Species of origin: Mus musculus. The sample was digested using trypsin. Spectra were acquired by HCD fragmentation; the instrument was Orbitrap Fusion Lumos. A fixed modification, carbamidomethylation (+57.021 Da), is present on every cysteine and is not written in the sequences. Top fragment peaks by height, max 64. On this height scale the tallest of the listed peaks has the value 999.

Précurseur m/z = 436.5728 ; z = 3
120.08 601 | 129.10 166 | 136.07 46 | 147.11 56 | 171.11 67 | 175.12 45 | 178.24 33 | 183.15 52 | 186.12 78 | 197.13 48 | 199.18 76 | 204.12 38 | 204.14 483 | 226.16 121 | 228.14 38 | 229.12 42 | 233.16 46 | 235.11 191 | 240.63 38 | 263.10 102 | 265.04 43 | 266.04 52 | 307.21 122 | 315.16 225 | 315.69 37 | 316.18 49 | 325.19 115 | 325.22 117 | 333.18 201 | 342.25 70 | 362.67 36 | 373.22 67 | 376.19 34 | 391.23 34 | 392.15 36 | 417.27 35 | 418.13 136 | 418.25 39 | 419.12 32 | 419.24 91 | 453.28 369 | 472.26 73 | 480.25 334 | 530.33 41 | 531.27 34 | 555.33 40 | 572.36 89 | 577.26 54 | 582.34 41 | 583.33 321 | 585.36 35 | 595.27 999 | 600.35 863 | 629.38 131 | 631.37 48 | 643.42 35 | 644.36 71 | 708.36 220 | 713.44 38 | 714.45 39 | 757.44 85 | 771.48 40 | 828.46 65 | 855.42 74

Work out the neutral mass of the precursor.
1306.697 Da; that is (m/z − 1.00728) times 3.

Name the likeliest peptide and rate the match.
KPVQFLDFEGK 99%

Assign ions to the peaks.
F immonium = 120.08; y1-18 = 129.10; y1 = 147.11; y2-18 = 186.12; internal PV = 197.13; y2 = 204.14; b2 = 226.16; internal VQ = 228.14; internal LD = 229.12; internal DF-28 = 235.11; y4^2+ = 240.63; internal DF = 263.10; b3-18 = 307.21; y3-18 = 315.16; internal PVQ = 325.19; b3 = 325.22; y3 = 333.18; internal FLD = 376.19; internal DFE = 392.15; b4 = 453.28; internal PVQF = 472.26; y4 = 480.25; a5 = 572.36; y5-18 = 577.26; b5-18 = 582.34; b5-17 = 583.33; y5 = 595.27; b5 = 600.35; y6 = 708.36; b6 = 713.44; b7 = 828.46; y7 = 855.42

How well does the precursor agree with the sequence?
The calculated m/z comes out at 436.5713, for an error of +3.4 ppm.

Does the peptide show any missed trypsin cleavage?
The peptide contains none.

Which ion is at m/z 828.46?
Ion b7 is the peak at m/z 828.46: the first 7 residues (KPVQFLD), charge 1+.

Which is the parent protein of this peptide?
Sodium-coupled neutral amino acid transporter 5 (Slc38a5, Q3U1J0), residues 47 to 57.